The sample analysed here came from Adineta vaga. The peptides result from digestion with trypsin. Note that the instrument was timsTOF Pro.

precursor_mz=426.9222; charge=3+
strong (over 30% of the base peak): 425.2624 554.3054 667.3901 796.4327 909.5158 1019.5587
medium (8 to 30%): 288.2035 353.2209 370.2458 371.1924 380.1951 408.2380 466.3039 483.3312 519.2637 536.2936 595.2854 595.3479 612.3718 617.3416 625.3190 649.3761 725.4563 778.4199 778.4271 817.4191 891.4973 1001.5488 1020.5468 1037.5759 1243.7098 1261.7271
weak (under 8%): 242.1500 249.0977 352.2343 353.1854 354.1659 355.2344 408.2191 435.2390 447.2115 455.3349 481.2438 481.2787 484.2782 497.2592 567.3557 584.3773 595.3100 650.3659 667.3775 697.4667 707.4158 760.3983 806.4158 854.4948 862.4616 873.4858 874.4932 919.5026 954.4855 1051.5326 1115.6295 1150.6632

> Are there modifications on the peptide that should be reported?
No modification to report.

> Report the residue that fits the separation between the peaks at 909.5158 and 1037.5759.
The gap equals 128.0601 and corresponds to glutamine (Q), which has a residue mass of 128.0586.

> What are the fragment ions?
288.2035 y2, 425.2624 y3, 554.3054 y4, 667.3901 y5, 796.4327 y6, 909.5158 y7, 1037.5759 y8, 1150.6632 y9, 370.2458 b3, 483.3312 b4, 612.3718 b5, 725.4563 b6, 854.4948 b7, 408.2380 y3-NH3, 536.2936 y4-H2O, 649.3761 y5-H2O, 650.3659 y5-NH3, 778.4199 y6-H2O, 1019.5587 y8-H2O, 1020.5468 y8-NH3, 352.2343 b3-H2O, 353.2209 b3-NH3, 466.3039 b4-NH3, 595.3479 b5-NH3, 455.3349 a4, 584.3773 a5, 697.4667 a6, 242.1500 internal LQ, 353.1854 internal QLE-H2O, 355.2344 internal LQL, 371.1924 internal QLE, 380.1951 internal LEH, 484.2782 internal LQLE

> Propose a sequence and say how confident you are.
KLQLELEHLR (confident)

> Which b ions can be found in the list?
b3, b4, b5, b6 and b7.